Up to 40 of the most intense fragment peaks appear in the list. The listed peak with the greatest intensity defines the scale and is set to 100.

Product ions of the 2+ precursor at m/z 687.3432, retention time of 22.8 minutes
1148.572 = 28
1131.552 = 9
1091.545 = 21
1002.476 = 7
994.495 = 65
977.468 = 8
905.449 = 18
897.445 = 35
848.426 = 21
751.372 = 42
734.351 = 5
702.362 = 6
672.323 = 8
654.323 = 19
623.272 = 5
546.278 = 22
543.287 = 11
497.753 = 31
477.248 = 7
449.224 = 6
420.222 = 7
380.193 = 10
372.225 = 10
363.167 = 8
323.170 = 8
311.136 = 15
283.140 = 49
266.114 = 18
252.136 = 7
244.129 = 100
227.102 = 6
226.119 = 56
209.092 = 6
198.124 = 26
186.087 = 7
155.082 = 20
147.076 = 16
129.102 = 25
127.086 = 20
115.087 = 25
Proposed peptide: PQGPPPQEGNKPQ
Conf.: very high, 99%
Elemental formula: C59H92N18O20
Calculated monoisotopic mass: 1372.6735 Da
Share of listed intensity explained: 81%
Bond coverage: 9 of 12
Source protein: Basic salivary proline-rich protein 3 (PRB3, Q04118)
Taxon: Homo sapiens
Neutral mass: 1372.672 Da
Stretches of unproven order: P1-Q2, P6-Q7, G9-N10
Ion assignments: y1 +Q (147.076), y2 +P (244.129), y3 +K (372.225), y5 +GN (543.287), y6 +E (672.323), y8 +PQ (897.445), y8++ (449.224), y9 +P (994.495), y9++ (497.753), y10 +P (1091.545), y10++ (546.278), y11 +G (1148.572), b2 +PQ (226.119), b3 +G (283.140), b4 +P (380.193), b5 +P (477.248), b7 +PQ (702.362), b10 +EGN (1002.476), y2-NH3 (227.102), y6-H2O (654.323), y9-NH3 (977.468), y11-NH3 (1131.552), b2-NH3 (209.092), b3-NH3 (266.114), b4-NH3 (363.167), a2 (198.124), int. GP-CO (127.086), int. GP (155.082), int. QG (186.087), int. GPP (252.136), int. PPQ (323.170), int. PPPQ (420.222)

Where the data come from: Species: Homo sapiens. Tandem mass spectra were obtained by HCD.